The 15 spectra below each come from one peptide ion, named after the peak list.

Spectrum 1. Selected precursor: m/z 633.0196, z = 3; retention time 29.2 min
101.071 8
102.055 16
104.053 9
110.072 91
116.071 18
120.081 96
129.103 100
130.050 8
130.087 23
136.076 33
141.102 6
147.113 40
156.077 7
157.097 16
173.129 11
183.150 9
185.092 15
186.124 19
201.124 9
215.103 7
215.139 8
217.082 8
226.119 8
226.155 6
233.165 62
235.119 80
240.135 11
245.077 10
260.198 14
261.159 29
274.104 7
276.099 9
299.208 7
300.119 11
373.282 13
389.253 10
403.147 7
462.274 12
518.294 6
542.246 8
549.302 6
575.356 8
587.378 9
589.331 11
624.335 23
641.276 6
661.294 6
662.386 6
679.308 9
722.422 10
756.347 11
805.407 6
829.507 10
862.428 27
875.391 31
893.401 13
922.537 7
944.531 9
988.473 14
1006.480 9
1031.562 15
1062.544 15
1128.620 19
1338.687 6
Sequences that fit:
  FLLGKYISIGSEAEKNK (confidence 0.98)
Matched peaks:
129.10	y_1-H2O
120.08	F immonium
233.17	a_2
147.11	y_1
136.08	Y immonium
261.16	b_2
862.43	y_8
130.09	y_1-NH3
102.06	E immonium
1062.54	y_10
462.27	internal-LGKY
589.33	y_5
389.25	y_3
722.42	b_6
922.54	b_8
274.10	internal-GSE
299.21	internal-LGK
518.29	y_4
805.41	y_7
1338.69	y_12

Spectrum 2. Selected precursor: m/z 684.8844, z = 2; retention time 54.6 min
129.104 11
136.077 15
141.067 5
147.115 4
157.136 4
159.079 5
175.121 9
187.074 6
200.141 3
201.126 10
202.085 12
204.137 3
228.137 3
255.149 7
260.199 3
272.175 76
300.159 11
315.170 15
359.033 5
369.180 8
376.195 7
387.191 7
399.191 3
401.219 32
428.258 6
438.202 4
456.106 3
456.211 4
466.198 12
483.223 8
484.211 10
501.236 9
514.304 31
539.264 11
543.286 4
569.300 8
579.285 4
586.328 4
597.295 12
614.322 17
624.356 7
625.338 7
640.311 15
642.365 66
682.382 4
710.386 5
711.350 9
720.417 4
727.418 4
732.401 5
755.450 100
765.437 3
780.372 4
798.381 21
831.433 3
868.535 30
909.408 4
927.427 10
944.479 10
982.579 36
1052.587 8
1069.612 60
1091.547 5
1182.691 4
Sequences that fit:
  ADISNLLQIEPR (confidence 0.99)
Matched peaks:
755.45	y_6
272.18	y_2
642.37	y_5
1069.61	y_9
982.58	y_8
401.22	y_3
514.30	y_4
868.54	y_7
614.32	b_6
315.17	internal-ISN
597.30	b_6-NH3
202.09	internal-SN
300.16	b_3
484.21	b_5-NH3
201.13	internal-IS
175.12	y_1
501.24	b_5
369.18	b_4-H2O
1052.59	y_9-NH3
483.22	b_5-H2O
625.34	y_5-NH3
387.19	b_4
624.36	y_5-H2O
255.15	y_2-NH3
428.26	internal-ISNL
187.07	b_2
159.08	a_2
710.39	b_7-NH3
586.33	a_6
1182.69	y_10
228.14	internal-NL
200.14	internal-NL-CO

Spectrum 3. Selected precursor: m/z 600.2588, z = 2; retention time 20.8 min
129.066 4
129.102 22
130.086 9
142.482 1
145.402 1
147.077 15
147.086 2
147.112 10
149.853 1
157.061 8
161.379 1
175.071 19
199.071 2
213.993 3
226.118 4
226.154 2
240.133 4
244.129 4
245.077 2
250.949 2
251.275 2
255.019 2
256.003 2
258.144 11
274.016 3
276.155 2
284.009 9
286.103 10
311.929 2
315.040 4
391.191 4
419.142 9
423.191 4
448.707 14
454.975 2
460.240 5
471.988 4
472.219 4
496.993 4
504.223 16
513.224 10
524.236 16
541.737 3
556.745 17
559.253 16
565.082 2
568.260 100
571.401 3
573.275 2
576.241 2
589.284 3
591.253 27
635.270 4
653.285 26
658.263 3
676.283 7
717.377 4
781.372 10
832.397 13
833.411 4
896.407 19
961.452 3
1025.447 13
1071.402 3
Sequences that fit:
  SSEDKETM(ox)EK (confidence 0.99)
Matched peaks:
568.26	parent-CH4SO²⁺
591.25	parent-H2O²⁺
653.29	y_5
129.10	y_1-H2O
175.07	b_2
896.41	y_7
556.75	y_9²⁺
504.22	y_8-H2O²⁺
524.24	y_4
147.08	a_2
448.71	y_7²⁺
1025.45	y_8
258.14	y_2-H2O
781.37	y_6
147.11	y_1
513.22	y_8²⁺
286.10	b_3-H2O
419.14	b_4
130.09	y_1-NH3
157.06	b_2-H2O
676.28	b_6
460.24	y_4-CH4SO
244.13	internal-DK
635.27	y_5-H2O
391.19	y_6²⁺
717.38	y_6-CH4SO
423.19	y_3
589.28	y_5-CH4SO
961.45	y_8-CH4SO
658.26	b_6-H2O
276.16	y_2
245.08	internal-ED

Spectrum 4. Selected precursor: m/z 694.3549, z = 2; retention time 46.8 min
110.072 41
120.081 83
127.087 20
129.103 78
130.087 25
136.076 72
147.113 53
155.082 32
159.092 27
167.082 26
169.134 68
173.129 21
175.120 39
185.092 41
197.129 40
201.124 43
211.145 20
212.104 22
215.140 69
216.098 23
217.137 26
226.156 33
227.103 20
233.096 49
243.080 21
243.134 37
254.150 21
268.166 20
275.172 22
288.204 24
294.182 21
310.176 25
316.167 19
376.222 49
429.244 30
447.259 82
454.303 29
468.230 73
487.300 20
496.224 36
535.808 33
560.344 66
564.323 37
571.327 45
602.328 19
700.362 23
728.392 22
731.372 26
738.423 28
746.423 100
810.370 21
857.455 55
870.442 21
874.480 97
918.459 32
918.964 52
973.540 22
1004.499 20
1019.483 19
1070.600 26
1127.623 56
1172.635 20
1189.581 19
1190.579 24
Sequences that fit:
  EMGPVQWLATQK (confidence 0.99)
Matched peaks:
746.42	y_6
874.48	y_7
447.26	y_4
129.10	y_1-H2O
560.34	y_5
1127.62	y_10
857.46	y_7-NH3
147.11	y_1
233.10	a_2
376.22	y_3
564.32	y_10²⁺
496.22	b_5-H2O
535.81	y_9²⁺
429.24	y_4-H2O
159.09	W immonium
1070.60	y_9
130.09	y_1-NH3
275.17	y_2
973.54	y_8
243.08	b_2-H2O
810.37	b_7-H2O
254.15	internal-GPV

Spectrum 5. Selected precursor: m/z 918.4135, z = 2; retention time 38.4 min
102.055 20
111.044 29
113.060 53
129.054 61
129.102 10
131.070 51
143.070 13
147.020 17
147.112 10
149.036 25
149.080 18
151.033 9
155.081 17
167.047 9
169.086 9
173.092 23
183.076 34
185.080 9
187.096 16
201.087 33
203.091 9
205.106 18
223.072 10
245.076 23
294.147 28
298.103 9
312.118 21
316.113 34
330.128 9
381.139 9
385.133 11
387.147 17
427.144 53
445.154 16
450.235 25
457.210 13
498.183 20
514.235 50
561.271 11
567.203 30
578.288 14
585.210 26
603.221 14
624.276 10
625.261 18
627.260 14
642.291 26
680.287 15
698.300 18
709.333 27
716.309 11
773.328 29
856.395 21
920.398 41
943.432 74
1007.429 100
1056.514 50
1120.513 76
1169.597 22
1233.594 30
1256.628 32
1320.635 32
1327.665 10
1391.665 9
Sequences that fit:
  EAEDASLLSFMQGYM(ox)K (confidence 0.99)
Matched peaks:
1007.43	y_8
1120.51	y_9
943.43	y_8-CH4SO
427.14	b_4-H2O
1056.51	y_9-CH4SO
514.24	y_4
920.40	y_7
183.08	b_2-H2O
316.11	internal-AED
201.09	b_2
1256.63	y_11-CH4SO
1320.64	y_11
1233.59	y_10
773.33	y_6
294.15	y_2
709.33	y_6-CH4SO
585.21	b_6-H2O
642.29	y_5
450.24	y_4-CH4SO
173.09	a_2
245.08	internal-ED
1169.60	y_10-CH4SO
856.40	y_7-CH4SO
312.12	b_3-H2O
102.06	a_1
498.18	b_5-H2O
698.30	b_7-H2O
625.26	y_5-NH3
387.15	internal-AEDA
445.15	b_4
578.29	y_5-CH4SO
603.22	b_6
457.21	y_3
716.31	b_7
1327.67	y_12-CH4SO
129.10	y_1-H2O
147.11	y_1
1391.67	y_12
330.13	b_3
298.10	internal-AED-H2O

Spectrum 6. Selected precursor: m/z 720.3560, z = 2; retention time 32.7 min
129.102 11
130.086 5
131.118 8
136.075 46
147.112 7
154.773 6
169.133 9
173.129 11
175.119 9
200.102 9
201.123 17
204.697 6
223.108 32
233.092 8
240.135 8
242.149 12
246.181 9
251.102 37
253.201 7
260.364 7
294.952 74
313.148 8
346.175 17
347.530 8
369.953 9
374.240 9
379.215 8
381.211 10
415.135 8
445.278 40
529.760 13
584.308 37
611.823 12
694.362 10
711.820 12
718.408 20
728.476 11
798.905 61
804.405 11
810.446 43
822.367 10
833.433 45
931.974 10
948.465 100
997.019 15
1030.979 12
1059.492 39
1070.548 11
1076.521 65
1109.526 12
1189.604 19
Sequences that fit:
  YSIQDDSSVAQVK (confidence 0.99)
Matched peaks:
948.47	y_9
1076.52	y_10
136.08	Y immonium
833.43	y_8
445.28	y_4
1059.49	y_10-NH3
251.10	b_2
223.11	a_2
718.41	y_7
1189.60	y_11
201.12	internal-SI
346.18	b_3-H2O
529.76	y_10-H2O²⁺
242.15	internal-IQ
129.10	y_1-H2O
173.13	internal-SI-CO
200.10	internal-AQ
374.24	y_3
246.18	y_2
233.09	b_2-H2O
147.11	y_1
130.09	y_1-NH3

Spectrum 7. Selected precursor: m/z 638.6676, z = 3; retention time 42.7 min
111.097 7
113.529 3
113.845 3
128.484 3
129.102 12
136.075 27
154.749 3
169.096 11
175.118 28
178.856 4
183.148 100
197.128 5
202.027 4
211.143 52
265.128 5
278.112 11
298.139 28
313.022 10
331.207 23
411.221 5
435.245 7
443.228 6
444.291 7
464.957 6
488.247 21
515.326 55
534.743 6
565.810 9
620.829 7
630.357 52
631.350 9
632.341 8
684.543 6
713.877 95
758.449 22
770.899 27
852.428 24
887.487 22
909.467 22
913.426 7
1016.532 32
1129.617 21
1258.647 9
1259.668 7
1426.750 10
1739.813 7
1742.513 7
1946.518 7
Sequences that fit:
  PLYNPAELEEKDAIGVR (confidence 0.99)
Matched peaks:
183.15	a_2
713.88	y_13²⁺
515.33	y_5
630.36	y_6
211.14	b_2
1016.53	y_9
298.14	internal-PAE
175.12	y_1
770.90	y_14²⁺
136.08	Y immonium
852.43	y_15²⁺
331.21	y_3
758.45	y_7
887.49	y_8
488.25	b_4
1129.62	y_10
169.10	internal-PA
278.11	internal-YN
1426.75	y_13
1258.65	y_11
620.83	y_11-H2O²⁺
444.29	y_4
435.25	y_8-H2O²⁺
411.22	internal-PAEL

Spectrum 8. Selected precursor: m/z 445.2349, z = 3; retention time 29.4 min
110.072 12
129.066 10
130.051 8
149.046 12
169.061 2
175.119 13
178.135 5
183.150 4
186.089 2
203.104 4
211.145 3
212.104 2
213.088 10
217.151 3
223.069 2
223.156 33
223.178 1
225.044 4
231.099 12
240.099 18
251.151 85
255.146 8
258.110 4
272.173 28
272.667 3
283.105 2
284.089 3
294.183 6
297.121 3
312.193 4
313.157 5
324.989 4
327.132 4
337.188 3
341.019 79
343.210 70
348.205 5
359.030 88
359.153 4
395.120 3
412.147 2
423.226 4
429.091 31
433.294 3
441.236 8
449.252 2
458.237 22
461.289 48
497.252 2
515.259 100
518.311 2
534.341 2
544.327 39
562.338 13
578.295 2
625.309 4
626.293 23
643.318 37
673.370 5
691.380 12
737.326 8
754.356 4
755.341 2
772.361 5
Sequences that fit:
  HIPITEQGDAPR (confidence 0.99)
Matched peaks:
515.26	y_5
251.15	b_2
343.21	y_3
461.29	b_4
544.33	b_5-H2O
643.32	y_6
223.16	a_2
272.17	y_2
626.29	y_6-NH3
458.24	y_4
240.10	internal-EQ-H2O
562.34	b_5
175.12	y_1
691.38	b_6
110.07	H immonium
231.10	internal-TE
213.09	internal-TE-H2O
441.24	internal-PITE
255.15	y_2-NH3
294.18	internal-PIT-H2O
348.21	b_3
772.36	y_7
313.16	y_6-H2O²⁺
673.37	b_6-H2O
203.10	internal-TE-CO
258.11	internal-EQ
183.15	internal-IP-CO
625.31	y_6-H2O
312.19	internal-PIT
754.36	y_7-H2O
272.67	b_5-H2O²⁺
433.29	a_4
211.15	internal-IP
337.19	b_6-H2O²⁺
186.09	internal-QG
755.34	y_7-NH3
534.34	a_5
497.25	y_5-H2O

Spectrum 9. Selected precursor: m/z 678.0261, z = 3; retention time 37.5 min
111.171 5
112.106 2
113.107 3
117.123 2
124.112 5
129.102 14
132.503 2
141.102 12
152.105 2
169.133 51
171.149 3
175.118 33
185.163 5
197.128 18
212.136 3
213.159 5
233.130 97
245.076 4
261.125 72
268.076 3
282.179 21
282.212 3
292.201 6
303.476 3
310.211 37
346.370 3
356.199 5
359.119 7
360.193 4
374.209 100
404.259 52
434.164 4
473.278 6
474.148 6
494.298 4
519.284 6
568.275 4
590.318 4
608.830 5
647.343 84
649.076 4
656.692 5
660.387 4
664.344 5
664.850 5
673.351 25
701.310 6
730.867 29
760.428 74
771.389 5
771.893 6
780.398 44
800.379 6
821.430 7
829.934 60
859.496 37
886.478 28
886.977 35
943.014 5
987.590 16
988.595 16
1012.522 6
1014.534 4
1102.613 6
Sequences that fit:
  M(ox)LIVVDENDKVIGADTKR (confidence 0.99)
Matched peaks:
374.21	b_3
233.13	a_2
647.34	y_6
760.43	y_7
261.13	b_2
829.93	y_15²⁺
404.26	y_3
780.40	y_14²⁺
310.21	b_3-CH4SO
859.50	y_8
886.98	y_16²⁺+i
175.12	y_1
730.87	y_13²⁺
886.48	y_16²⁺
673.35	y_12²⁺
197.13	b_2-CH4SO
988.60	y_9+i
987.59	y_9
821.43	y_15-NH3²⁺
359.12	internal-DEN
771.89	y_14-NH3²⁺
519.28	y_4
473.28	b_4
1102.61	y_10
185.16	internal-IV-CO
656.69	parent-CH4SO³⁺
771.39	y_14-H2O²⁺
664.85	y_12-H2O²⁺+i
356.20	b_3-H2O
664.34	y_12-H2O²⁺
608.83	y_11²⁺
213.16	internal-IV
943.01	y_17²⁺
494.30	y_9²⁺
590.32	y_5
245.08	internal-DE

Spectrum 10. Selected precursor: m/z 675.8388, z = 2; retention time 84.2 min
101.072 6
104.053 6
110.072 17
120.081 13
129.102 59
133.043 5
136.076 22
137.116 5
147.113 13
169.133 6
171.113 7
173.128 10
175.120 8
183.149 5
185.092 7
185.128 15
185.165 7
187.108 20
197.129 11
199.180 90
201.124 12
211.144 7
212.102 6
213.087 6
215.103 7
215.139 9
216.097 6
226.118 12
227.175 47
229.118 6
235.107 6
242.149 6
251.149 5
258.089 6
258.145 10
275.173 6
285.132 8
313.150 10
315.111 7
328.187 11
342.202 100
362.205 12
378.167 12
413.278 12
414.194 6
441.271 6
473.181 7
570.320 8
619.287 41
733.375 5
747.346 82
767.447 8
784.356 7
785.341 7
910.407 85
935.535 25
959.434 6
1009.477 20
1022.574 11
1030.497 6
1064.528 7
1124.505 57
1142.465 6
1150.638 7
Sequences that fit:
  LLDVYAGPC(cam)SQK (confidence 0.99)
Matched peaks:
342.20	b_3
199.18	a_2
910.41	y_8
747.35	y_7
129.10	y_1-H2O
1124.51	y_10
227.18	b_2
619.29	y_5
136.08	Y immonium
1009.48	y_9
187.11	internal-DV-CO
147.11	y_1
226.12	internal-AGP
413.28	a_4
201.12	internal-LD-CO
378.17	internal-DVY
362.21	y_3
328.19	internal-LDV
258.15	y_2-NH3
215.10	internal-DV
315.11	internal-GPC(cam)
473.18	internal-PC(cam)SQ
101.07	Q immonium
441.27	b_4
275.17	y_2
216.10	internal-SQ
235.11	internal-YA
229.12	internal-LD
258.09	internal-PC(cam)
133.04	C(cam) immonium

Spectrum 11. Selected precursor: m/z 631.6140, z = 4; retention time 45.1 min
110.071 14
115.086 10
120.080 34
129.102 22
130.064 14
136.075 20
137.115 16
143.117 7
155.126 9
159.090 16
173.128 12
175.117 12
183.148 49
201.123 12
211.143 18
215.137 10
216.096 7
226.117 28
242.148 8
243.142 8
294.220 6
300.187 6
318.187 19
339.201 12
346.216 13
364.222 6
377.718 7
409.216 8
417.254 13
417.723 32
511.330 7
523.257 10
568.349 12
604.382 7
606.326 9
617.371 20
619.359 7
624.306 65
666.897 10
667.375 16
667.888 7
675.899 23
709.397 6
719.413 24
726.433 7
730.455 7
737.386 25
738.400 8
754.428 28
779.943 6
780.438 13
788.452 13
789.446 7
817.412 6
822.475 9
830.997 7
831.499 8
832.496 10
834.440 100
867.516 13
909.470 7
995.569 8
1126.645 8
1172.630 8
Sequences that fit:
  QRLLGWIQNKLPQLPITNFSR isolated at M+1 (confidence 0.90)
Matched peaks:
834.44	y_7
624.31	y_5
183.15	internal-LP-CO
120.08	F immonium
417.72	y_7²⁺
226.12	internal-PQ
754.43	b_6
737.39	y_6
675.90	b_11²⁺
211.14	internal-LP
159.09	W immonium
788.45	b_13²⁺
867.52	b_7
780.44	b_13-NH3²⁺+i
339.20	internal-LPQ
568.35	b_5
175.12	y_1
666.90	b_11-H2O²⁺
523.26	y_4
215.14	internal-IT
1172.63	y_10
409.22	y_3
243.14	internal-NK
242.15	internal-IQ
995.57	b_8
619.36	b_10²⁺
726.43	a_6
511.33	b_4
216.10	internal-TN
377.72	b_6²⁺
779.94	b_13-NH3²⁺
817.41	y_7-NH3

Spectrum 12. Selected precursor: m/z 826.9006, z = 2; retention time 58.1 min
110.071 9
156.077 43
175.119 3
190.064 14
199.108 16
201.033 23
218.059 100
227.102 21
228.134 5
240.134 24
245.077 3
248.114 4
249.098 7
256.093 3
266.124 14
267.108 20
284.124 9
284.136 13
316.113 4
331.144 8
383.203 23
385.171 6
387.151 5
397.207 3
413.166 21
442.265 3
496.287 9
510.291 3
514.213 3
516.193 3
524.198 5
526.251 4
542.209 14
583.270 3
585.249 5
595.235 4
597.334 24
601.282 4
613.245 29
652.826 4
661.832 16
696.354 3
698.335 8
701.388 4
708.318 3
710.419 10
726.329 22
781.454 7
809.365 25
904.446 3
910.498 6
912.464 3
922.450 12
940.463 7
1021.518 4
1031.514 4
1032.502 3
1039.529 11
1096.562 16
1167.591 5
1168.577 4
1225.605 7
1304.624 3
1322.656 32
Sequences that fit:
  GC(cam)IPEGEEAITIVQH (confidence 0.99)
Matched peaks:
218.06	b_2
156.08	y_1
1322.66	y_12
613.25	internal-PEGEEA
597.33	y_5
383.20	y_3
227.10	internal-PE
413.17	internal-PEGE
267.11	y_2-NH3
199.11	internal-PE-CO
661.83	y_12²⁺
1096.56	y_10
542.21	internal-PEGEE
190.06	a_2
266.12	y_2-H2O
284.14	y_2
710.42	y_6
496.29	y_4
284.12	internal-PEG
110.07	H immonium
331.14	b_3
1225.61	y_11
781.45	y_7
910.50	y_8
387.15	internal-GEEA
228.13	internal-VQ
316.11	internal-EGE
652.83	y_12-H2O²⁺
397.21	internal-IPEG
442.27	internal-TIVQ

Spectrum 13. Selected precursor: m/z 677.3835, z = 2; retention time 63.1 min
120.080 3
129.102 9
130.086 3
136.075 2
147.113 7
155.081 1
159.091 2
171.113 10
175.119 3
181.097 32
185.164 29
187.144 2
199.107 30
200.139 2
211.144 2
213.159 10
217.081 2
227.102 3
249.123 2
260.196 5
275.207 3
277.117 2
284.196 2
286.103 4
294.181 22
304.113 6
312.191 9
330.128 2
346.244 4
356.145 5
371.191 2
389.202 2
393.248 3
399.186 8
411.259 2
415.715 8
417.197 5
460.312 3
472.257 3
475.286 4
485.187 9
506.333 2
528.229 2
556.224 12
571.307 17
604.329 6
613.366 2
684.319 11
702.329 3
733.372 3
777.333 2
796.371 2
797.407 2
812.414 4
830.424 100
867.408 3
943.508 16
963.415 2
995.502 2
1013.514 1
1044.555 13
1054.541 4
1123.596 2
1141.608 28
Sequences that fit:
  VLPTIPEEEAKK (confidence 0.99)
Matched peaks:
830.42	y_7
181.10	internal-PT-H2O
199.11	internal-PT
185.16	a_2
1141.61	y_10
294.18	internal-LPT-H2O
571.31	y_10²⁺
943.51	y_8
1044.56	y_9
556.22	internal-PEEEA
684.32	internal-PEEEAK
171.11	internal-PT-CO
213.16	b_2
129.10	y_1-H2O
485.19	internal-PEEE
312.19	internal-LPT
415.72	y_7²⁺
147.11	y_1
604.33	y_5
356.15	internal-PEE
346.24	y_3
812.41	y_7-H2O
475.29	y_4
472.26	y_8²⁺
733.37	y_6
227.10	internal-PE
130.09	y_1-NH3
393.25	b_4-H2O
275.21	y_2
411.26	b_4
1123.60	y_10-H2O
506.33	b_5-H2O
330.13	internal-EEA
200.14	internal-AK
211.14	internal-LP

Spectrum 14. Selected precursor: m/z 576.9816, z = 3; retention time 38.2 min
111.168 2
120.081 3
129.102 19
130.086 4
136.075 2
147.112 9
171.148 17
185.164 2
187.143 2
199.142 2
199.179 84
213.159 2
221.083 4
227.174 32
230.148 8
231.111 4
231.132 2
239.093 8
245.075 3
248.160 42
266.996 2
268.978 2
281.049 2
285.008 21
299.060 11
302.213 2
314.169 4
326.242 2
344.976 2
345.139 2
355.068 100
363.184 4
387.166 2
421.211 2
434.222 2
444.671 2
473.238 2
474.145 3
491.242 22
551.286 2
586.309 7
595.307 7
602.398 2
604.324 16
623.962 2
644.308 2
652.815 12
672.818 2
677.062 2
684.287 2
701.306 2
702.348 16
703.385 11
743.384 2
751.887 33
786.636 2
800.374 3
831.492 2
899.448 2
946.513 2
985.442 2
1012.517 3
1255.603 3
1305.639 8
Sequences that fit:
  LIVVDENDKVIGADTK (confidence 0.99)
Matched peaks:
199.18	a_2
248.16	y_2
751.89	y_14²⁺
227.17	b_2
491.24	y_5
129.10	y_1-H2O
171.15	internal-VV-CO
604.32	y_6
702.35	y_13²⁺
652.82	y_12²⁺
703.39	y_7
147.11	y_1
230.15	y_2-H2O
586.31	y_6-H2O
595.31	y_11²⁺
130.09	y_1-NH3
363.18	y_3
314.17	internal-VVD
245.08	internal-DE
474.15	internal-DEND
831.49	y_8
946.51	y_9
231.13	y_2-NH3
345.14	internal-GADT
644.31	y_12-NH3²⁺
185.16	internal-IV-CO
434.22	y_4
473.24	y_5-H2O
213.16	internal-IV
326.24	b_3
199.14	internal-VV

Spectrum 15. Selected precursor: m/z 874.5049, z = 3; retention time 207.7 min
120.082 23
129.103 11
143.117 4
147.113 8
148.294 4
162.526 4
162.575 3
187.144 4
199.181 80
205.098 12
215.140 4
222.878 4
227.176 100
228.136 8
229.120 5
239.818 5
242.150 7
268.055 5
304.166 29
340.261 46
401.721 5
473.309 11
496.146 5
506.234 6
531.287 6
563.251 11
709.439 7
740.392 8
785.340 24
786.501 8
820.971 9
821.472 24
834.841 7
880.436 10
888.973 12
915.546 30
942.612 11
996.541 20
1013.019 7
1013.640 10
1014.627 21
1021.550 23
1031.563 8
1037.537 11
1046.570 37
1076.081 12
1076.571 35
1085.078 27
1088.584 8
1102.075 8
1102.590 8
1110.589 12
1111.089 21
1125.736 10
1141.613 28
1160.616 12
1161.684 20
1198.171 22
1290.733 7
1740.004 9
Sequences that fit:
  ILLIQDDAVHTLQFVETLVNLVK (confidence 0.99)
Matched peaks:
227.18	b_2
199.18	a_2
340.26	b_3
1076.57	y_19-NH3²⁺
915.55	y_8
1141.61	y_20²⁺
1085.08	y_19²⁺
120.08	F immonium
1198.17	y_21²⁺
1014.63	y_9
1161.68	y_10
1076.08	y_19-H2O²⁺
473.31	y_4
129.10	y_1-H2O
820.97	y_14²⁺
1740.00	y_15
147.11	y_1
786.50	y_7
228.14	internal-NL
242.15	internal-IQ
229.12	internal-VE
215.14	internal-TL
187.14	internal-TL-CO

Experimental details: Species: Homo sapiens. Note that fragmentation was by HCD.